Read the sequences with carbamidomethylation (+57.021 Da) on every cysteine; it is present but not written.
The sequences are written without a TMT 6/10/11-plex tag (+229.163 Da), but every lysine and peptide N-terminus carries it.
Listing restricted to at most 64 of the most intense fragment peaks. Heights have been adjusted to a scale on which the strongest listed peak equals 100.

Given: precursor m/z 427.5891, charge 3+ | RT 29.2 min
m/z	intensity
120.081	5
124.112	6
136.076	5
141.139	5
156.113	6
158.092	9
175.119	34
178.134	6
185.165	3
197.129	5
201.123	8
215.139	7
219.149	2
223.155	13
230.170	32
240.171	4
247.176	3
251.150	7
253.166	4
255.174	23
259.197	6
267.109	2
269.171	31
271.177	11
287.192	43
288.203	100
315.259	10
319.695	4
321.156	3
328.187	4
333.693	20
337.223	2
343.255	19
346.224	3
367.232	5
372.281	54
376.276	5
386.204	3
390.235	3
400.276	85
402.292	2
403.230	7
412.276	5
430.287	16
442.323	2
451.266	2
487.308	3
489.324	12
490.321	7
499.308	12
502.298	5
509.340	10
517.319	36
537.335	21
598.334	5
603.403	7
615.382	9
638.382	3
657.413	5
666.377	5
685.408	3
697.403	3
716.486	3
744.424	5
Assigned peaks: y1 +R (175.119) | y2 +I (288.203) | y3 +D (403.230) | y4 +V (502.298) | y5 +L (615.382) | y6 +E (744.424) | b1 +G (287.192) | b2 +I (400.276) | b3 +H (537.335) | b3^2+ (269.171) | b4 +E (666.377) | b4^2+ (333.693) | b5^2+ +L (390.235) | y1-NH3 (158.092) | y2-NH3 (271.177) | y3-NH3 (386.204) | a1 (259.197) | a2 (372.281) | a3 (509.340) | a4 (638.382) | internal IH-CO (223.155) | internal IH (251.150) | internal HE (267.109) | internal LVD (328.187) | cleaved tag (230.170)
Peptide: GIHELVDIR [firm, 99%]
Molecular formula: C54[13C]4H98N15[15N]O16
Calculated mass: 1279.7451 Da
Precursor error: +0.3 ppm
Matched intensity: 66%
Bond coverage: 8 of 8
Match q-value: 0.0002
Protein: Bromodomain containing 8 (Brd8, A0A8I6ATL0)
Location: 567-575
Taxon: Rattus norvegicus
Stretches of unproven order: none

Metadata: The sample was sourced from Rattus norvegicus. Sample details: material: whole brain. Protein digestion was performed with trypsin. The fragmentation method was HCD, and the measurements were made on Orbitrap Fusion.